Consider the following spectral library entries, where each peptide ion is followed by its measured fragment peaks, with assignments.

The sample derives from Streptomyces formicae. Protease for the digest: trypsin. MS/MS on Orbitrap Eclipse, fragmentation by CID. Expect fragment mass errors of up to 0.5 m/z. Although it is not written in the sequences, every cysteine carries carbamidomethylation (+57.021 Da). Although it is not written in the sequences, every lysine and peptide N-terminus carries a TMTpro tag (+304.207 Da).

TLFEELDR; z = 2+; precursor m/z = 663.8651
1171.58 Th, 100
654.89 Th, 74 precursor-H2O++
1152.59 Th, 74 b7
1170.60 Th, 63
924.52 Th, 31 b5
1172.58 Th, 30
795.48 Th, 27 b4
1166.62 Th, 23
532.31 Th, 23 y4
1169.55 Th, 22
451.33 Th, 21
611.40 Th, 18
642.84 Th, 18
1168.64 Th, 17
403.20 Th, 16 y3
1097.57 Th, 15
1167.55 Th, 13
550.44 Th, 11
519.34 Th, 11 b2
603.37 Th, 11
777.42 Th, 10 b4-H2O
1037.57 Th, 10 b6
628.97 Th, 10
921.47 Th, 10 y7
646.37 Th, 9
651.99 Th, 9
1153.50 Th, 9 b7 13C
637.40 Th, 9
643.38 Th, 8 y5-H2O
876.37 Th, 8
637.87 Th, 8
1165.49 Th, 8
628.43 Th, 8
409.31 Th, 8
533.32 Th, 7 y4 13C
641.80 Th, 7
607.28 Th, 7
470.85 Th, 7
406.26 Th, 6 b1
1173.56 Th, 6
645.89 Th, 6
808.30 Th, 6 y6
590.29 Th, 5
602.89 Th, 5
487.21 Th, 5
614.92 Th, 5
608.89 Th, 5
652.59 Th, 5
508.28 Th, 5
1199.62 Th, 5
590.80 Th, 5
626.79 Th, 5
635.34 Th, 5
535.30 Th, 4
729.38 Th, 4
534.21 Th, 4
1153.85 Th, 4
452.32 Th, 4
770.34 Th, 4
599.36 Th, 4
1022.53 Th, 4
388.25 Th, 4
1198.57 Th, 4
796.37 Th, 3 b4 13C
790.01 Th, 3
774.00 Th, 3
540.81 Th, 3
472.99 Th, 3
593.39 Th, 3
230.19 Th, 3
763.50 Th, 3
1196.49 Th, 3
514.23 Th, 3 y4-H2O
728.67 Th, 3
1154.52 Th, 3
546.56 Th, 3
917.43 Th, 3
547.01 Th, 3
444.24 Th, 3
917.83 Th, 3
760.33 Th, 3
1148.66 Th, 3
591.47 Th, 3
501.37 Th, 3 b2-H2O
925.51 Th, 3 b5 13C
597.65 Th, 3
820.26 Th, 3
386.13 Th, 3
564.31 Th, 2
939.47 Th, 2
580.31 Th, 2
1195.56 Th, 2
922.44 Th, 2 y7 13C
767.49 Th, 2 a4
835.44 Th, 2
273.08 Th, 2 y2-NH3
710.28 Th, 2
918.42 Th, 2
729.88 Th, 2
789.22 Th, 2
Confidence: secure

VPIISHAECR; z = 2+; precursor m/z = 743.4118
1082.54 Th, 100 y9
404.25 Th, 44 b1
708.40 Th, 41
1083.55 Th, 20 y9 13C
1325.69 Th, 17
707.94 Th, 16
1329.65 Th, 14
1328.65 Th, 13
707.55 Th, 13
1330.68 Th, 12
376.33 Th, 11 a1
713.49 Th, 11
1331.70 Th, 10
1151.61 Th, 9 b8
1327.68 Th, 8
734.29 Th, 8
734.79 Th, 7
1324.64 Th, 7
671.30 Th, 6
671.68 Th, 6
1326.67 Th, 6
335.17 Th, 5 y2
725.60 Th, 5
721.29 Th, 5
717.19 Th, 5
305.22 Th, 4
697.83 Th, 4
725.29 Th, 4
1256.60 Th, 4
726.80 Th, 4
698.95 Th, 4
872.40 Th, 4 y7
614.38 Th, 4 b3
732.02 Th, 3
759.24 Th, 3 y6
718.60 Th, 3
731.25 Th, 3
672.29 Th, 3
726.08 Th, 3
661.36 Th, 3
1065.46 Th, 3 y9-NH3
690.74 Th, 3
691.31 Th, 3
576.25 Th, 3
719.20 Th, 2
731.58 Th, 2
1311.69 Th, 2 b9
541.77 Th, 2 y9++
704.37 Th, 2
706.15 Th, 2
661.84 Th, 2
1181.51 Th, 2
476.42 Th, 2
405.25 Th, 2 b1 13C
662.48 Th, 2
979.52 Th, 2
665.27 Th, 2
687.15 Th, 2
677.24 Th, 2
678.49 Th, 2
689.14 Th, 2
663.38 Th, 2
978.92 Th, 2
535.19 Th, 2
978.40 Th, 2
1254.57 Th, 2
980.29 Th, 1
683.86 Th, 1
673.47 Th, 1
622.26 Th, 1
1066.51 Th, 1 y9-NH3 13C
1064.43 Th, 1
336.26 Th, 1
1332.62 Th, 1
951.44 Th, 1
1028.05 Th, 1
1152.66 Th, 1 b8 13C
1022.74 Th, 1
937.97 Th, 1
587.29 Th, 1
505.10 Th, 1
836.39 Th, 1
964.35 Th, 1
Confidence: secure

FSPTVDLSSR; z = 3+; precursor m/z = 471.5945
465.66 Th, 100 precursor-H2O+++
409.70 Th, 29 b5-H2O++
451.29 Th, 26
577.29 Th, 26 y5
318.67 Th, 20 b3++
664.33 Th, 19
777.39 Th, 19 y7
459.55 Th, 15
539.28 Th, 13 b2
290.16 Th, 13
532.76 Th, 12 b7++
349.10 Th, 12 y3
417.69 Th, 10
395.79 Th, 10
462.32 Th, 10 y4
281.17 Th, 9
428.73 Th, 8 y8-H2O++
418.80 Th, 8
310.15 Th, 8
410.22 Th, 8
459.87 Th, 7
834.40 Th, 6
375.23 Th, 6
455.49 Th, 6
389.13 Th, 6
421.20 Th, 6
533.32 Th, 6
371.67 Th, 5
578.26 Th, 5 y5 13C
737.42 Th, 5 b4
452.19 Th, 5
636.39 Th, 5 b3
579.38 Th, 5
319.20 Th, 5
186.07 Th, 4
576.30 Th, 4 b8++
338.67 Th, 4 y6++
369.22 Th, 4
437.71 Th, 4 y8++
676.34 Th, 4 y6
281.65 Th, 4
778.35 Th, 4 y7 13C
665.32 Th, 4
571.40 Th, 4
418.19 Th, 4
412.24 Th, 3
670.50 Th, 3
593.22 Th, 3
436.85 Th, 3
429.23 Th, 3
366.73 Th, 3
523.72 Th, 3
372.18 Th, 3
540.21 Th, 3 b2 13C
619.36 Th, 3
467.18 Th, 3
614.17 Th, 2
309.59 Th, 2
355.14 Th, 2
262.12 Th, 2 y2
310.68 Th, 2
395.16 Th, 2
390.73 Th, 2
299.07 Th, 2
760.32 Th, 2
366.16 Th, 2
787.29 Th, 2
307.61 Th, 2
369.71 Th, 2
951.48 Th, 2 b6
835.32 Th, 2
572.31 Th, 2
619.88 Th, 1
671.47 Th, 1
290.65 Th, 1
174.98 Th, 1
738.37 Th, 1 b4 13C
952.69 Th, 1
798.46 Th, 1
788.52 Th, 1
Confidence: secure

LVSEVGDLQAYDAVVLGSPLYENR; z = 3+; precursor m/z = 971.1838
883.44 Th, 100 b14++
935.46 Th, 84 y8
932.97 Th, 75 b15++
833.92 Th, 62
936.44 Th, 61 y8 13C
882.92 Th, 59
878.43 Th, 55 y7
791.33 Th, 51 y6
833.46 Th, 45 b13++
1061.48 Th, 41 b18++
1018.02 Th, 40 b17++
879.41 Th, 35 y7 13C
932.48 Th, 34
884.00 Th, 31
834.40 Th, 29
792.52 Th, 28 y6 13C
907.62 Th, 26
933.47 Th, 24
989.44 Th, 23 b16++
850.47 Th, 23
1049.53 Th, 23
659.28 Th, 22 y12++
1048.49 Th, 21 y9
741.02 Th, 20
1147.59 Th, 19 y10
1017.47 Th, 18
658.86 Th, 17
1062.06 Th, 16
917.45 Th, 15 y8-H2O
918.40 Th, 15
1148.60 Th, 14 y10 13C
798.36 Th, 14
989.94 Th, 13
1018.52 Th, 13
934.39 Th, 11
1129.53 Th, 11 y10-H2O
677.46 Th, 11
1245.64 Th, 10 b9
786.49 Th, 10
988.96 Th, 10
1246.68 Th, 10 y11
1060.97 Th, 10
740.34 Th, 9
797.87 Th, 9 b12++
832.54 Th, 8 b5
937.34 Th, 8
1117.69 Th, 8 b8
1118.63 Th, 8
1316.70 Th, 8 b10
1030.52 Th, 7 y9-H2O
824.46 Th, 7
880.42 Th, 7
1149.59 Th, 7
581.35 Th, 6 y4
1248.01 Th, 6
1166.62 Th, 6
919.32 Th, 6
659.87 Th, 6
953.46 Th, 6
1317.63 Th, 5
954.56 Th, 5
1248.91 Th, 5
517.28 Th, 5 b2
918.84 Th, 5
1248.50 Th, 5
1052.86 Th, 5
833.10 Th, 5
882.46 Th, 5
1046.97 Th, 5
1031.45 Th, 5
1078.53 Th, 4
478.08 Th, 4
1379.10 Th, 4
451.26 Th, 4
824.84 Th, 4
934.79 Th, 4
1047.42 Th, 4
564.41 Th, 4
623.39 Th, 4
892.84 Th, 4
418.27 Th, 4
940.92 Th, 4
1166.10 Th, 4 b20++
1112.82 Th, 4
874.42 Th, 3
1050.50 Th, 3
1004.38 Th, 3
943.52 Th, 3
1131.55 Th, 3
1247.59 Th, 3
1104.97 Th, 3
852.45 Th, 3
884.85 Th, 3
421.09 Th, 3
1480.71 Th, 3
1312.64 Th, 3
1130.50 Th, 3 y10-H2O 13C
825.29 Th, 3
548.45 Th, 3
1019.01 Th, 3
Confidence: secure

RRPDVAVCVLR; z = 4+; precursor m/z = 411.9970
277.21 Th, 100
333.95 Th, 40 b6+++
366.90 Th, 28 b7+++
547.31 Th, 28 y4
357.59 Th, 25 b3++
389.80 Th, 21
387.30 Th, 18 y3
500.30 Th, 16 b6++
549.85 Th, 15 b7++
353.20 Th, 14
288.17 Th, 13 y2
508.33 Th, 11
816.51 Th, 11 y7
420.29 Th, 11 b8+++
367.28 Th, 8
403.22 Th, 8
310.12 Th, 8
372.68 Th, 7
491.72 Th, 7
548.27 Th, 7 y4 13C
500.87 Th, 6
366.47 Th, 6
497.46 Th, 6
451.28 Th, 6
389.29 Th, 6
324.48 Th, 6
253.09 Th, 6
388.29 Th, 5 y3 13C
390.23 Th, 5
394.09 Th, 5
274.14 Th, 5
541.32 Th, 5
817.49 Th, 5 y7 13C
543.44 Th, 5
550.32 Th, 5
646.41 Th, 5 y5
584.47 Th, 4
402.72 Th, 4
679.34 Th, 4
316.17 Th, 4
175.04 Th, 4 y1
496.97 Th, 4
495.56 Th, 4
505.74 Th, 3
496.51 Th, 3
359.65 Th, 3
456.32 Th, 3
333.50 Th, 3
453.46 Th, 3
665.37 Th, 3
359.23 Th, 3
310.71 Th, 3
403.75 Th, 3
666.35 Th, 3
453.12 Th, 3
506.81 Th, 3
289.16 Th, 3
549.14 Th, 3
667.38 Th, 3
584.91 Th, 3
584.16 Th, 3
535.71 Th, 3
415.26 Th, 2
405.97 Th, 2
496.02 Th, 2
508.86 Th, 2
679.83 Th, 2
536.03 Th, 2
717.46 Th, 2
507.28 Th, 2
499.76 Th, 2
648.39 Th, 2
404.75 Th, 2
400.63 Th, 2
530.28 Th, 2
422.88 Th, 2
274.70 Th, 2
276.76 Th, 1
287.87 Th, 1
629.90 Th, 1
668.35 Th, 1
647.31 Th, 1 y5 13C
299.17 Th, 1
232.09 Th, 1
630.39 Th, 1
265.49 Th, 1
244.58 Th, 1
663.42 Th, 1
664.25 Th, 1
Confidence: secure